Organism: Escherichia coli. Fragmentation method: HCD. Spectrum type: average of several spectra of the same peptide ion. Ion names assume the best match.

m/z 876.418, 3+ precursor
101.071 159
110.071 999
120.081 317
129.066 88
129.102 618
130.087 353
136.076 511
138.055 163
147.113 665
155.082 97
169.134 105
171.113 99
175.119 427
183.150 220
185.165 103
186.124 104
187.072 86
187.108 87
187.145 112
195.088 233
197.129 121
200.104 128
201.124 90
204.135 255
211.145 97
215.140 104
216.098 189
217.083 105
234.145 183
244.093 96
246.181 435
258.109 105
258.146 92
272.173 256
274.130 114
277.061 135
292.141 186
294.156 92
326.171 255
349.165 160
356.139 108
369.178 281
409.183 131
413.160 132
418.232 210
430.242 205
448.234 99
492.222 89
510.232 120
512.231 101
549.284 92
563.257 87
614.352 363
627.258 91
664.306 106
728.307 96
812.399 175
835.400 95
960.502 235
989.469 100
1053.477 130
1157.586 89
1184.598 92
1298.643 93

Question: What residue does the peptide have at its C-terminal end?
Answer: That is lysine (K).

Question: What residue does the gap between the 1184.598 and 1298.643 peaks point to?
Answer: The observed gap, 114.045, agrees with the residue mass of asparagine (N), 114.043.

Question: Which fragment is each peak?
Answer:
110.07 immonium H
129.10 y1-H2O+
130.09 y1-NH3+
136.08 immonium Y
147.11 y1+
155.08 b2-CH4SO+
246.18 y2+
292.14 b3-CH4SO+
294.16 int HGV
326.17 int PID
349.17 b4-CH4SO+
356.14 b3+
369.18 int PVGD
409.18 int HGVD
413.16 b4+
418.23 y4+
448.23 b5-CH4SO+
512.23 b5+
549.28 y11++
563.26 b6-CH4SO+
614.35 y6+
627.26 b6+
664.31 b7-CH4SO+
728.31 b7+
960.50 y10+
989.47 b10-CH4SO+
1053.48 b10+
1184.60 y12+
1298.64 y13+

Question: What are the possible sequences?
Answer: AM[Oxidation]HGVDTPIDYLNSHGTSTPVGDVK
Probability correct: 0.99

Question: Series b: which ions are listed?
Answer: b3, b4, b5, b6, b7 and b10.

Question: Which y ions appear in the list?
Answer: y1, y2, y4, y6, y10, y11, y12 and y13.

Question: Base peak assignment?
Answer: The signal at m/z 110.071 corresponds to immonium H, namely the immonium ion of histidine.

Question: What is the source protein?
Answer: 3-oxoacyl-[acyl-carrier-protein] synthase 1 (fabB, P0A953), residues 284 to 308.